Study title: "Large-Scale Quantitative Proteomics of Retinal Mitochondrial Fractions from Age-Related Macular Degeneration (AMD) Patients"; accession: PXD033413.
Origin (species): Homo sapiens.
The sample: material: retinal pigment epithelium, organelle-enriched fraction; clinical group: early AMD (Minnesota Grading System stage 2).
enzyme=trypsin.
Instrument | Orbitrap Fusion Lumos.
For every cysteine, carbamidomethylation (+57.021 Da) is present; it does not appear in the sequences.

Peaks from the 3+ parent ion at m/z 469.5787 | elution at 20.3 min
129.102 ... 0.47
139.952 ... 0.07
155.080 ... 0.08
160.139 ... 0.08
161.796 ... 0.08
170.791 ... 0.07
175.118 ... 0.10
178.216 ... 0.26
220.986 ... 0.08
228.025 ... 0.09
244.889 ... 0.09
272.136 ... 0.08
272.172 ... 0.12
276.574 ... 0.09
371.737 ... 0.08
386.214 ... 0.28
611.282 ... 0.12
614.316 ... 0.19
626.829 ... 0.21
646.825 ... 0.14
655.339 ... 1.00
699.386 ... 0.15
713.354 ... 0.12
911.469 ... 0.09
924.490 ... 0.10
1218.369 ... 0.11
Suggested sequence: PGGQRPDNAKPNR, very high, 99%
Molecular formula: C57H95N23O19
Mass error: -2.3 ppm
Intensity explained: 49%
Bond coverage: 6 of 12
Source protein: Solute carrier family 38 member 10 (SLC38A10, Q9HBR0)
Position in protein: 1027-1039
Specificity: one end was not made by the enzyme
Order taken from the database: G3-R5, P6-D7, N8-K10, P11-N12
Fragment assignments:
155.08  b2
175.12  y1
272.14  y2-NH3
386.21  y3
626.83  y11^2
646.83  y12-NH3^2
655.34  y12^2
699.39  y6
911.47  y8